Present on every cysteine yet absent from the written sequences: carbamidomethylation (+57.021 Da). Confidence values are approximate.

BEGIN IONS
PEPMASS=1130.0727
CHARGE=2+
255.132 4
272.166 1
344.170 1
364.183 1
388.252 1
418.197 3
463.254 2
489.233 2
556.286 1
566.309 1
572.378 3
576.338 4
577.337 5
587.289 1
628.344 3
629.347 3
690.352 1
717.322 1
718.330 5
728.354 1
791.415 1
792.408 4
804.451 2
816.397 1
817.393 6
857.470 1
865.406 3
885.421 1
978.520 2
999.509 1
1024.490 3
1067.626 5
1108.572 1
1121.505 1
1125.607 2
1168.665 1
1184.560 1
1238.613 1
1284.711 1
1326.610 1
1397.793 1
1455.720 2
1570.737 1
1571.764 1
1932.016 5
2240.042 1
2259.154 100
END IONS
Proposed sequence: YVTVLLDPHSYDAVVWEPR, probability 0.90
PTMs: none
Share of listed intensity explained: 59%
Bond coverage: 8 of 18
Protein: Prostacyclin synthase (PTGIS, Q16647)
Location: 73-91
Explained peaks:
2259.154,precursor+
576.338,b5+
804.451,b7+
1455.720,y12+
1125.607,b10+
463.254,b4+
1570.737,y13+
272.166,y2+
728.354,y12++
587.289,y4+
364.183,b3+

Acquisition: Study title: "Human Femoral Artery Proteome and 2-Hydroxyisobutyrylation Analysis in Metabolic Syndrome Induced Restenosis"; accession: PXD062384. Sampled organism(s): Homo sapiens. Cleavage enzyme: trypsin. The instrument was timsTOF Pro. Processing: isotope clusters collapsed and converted to charge 1; other peaks left as measured.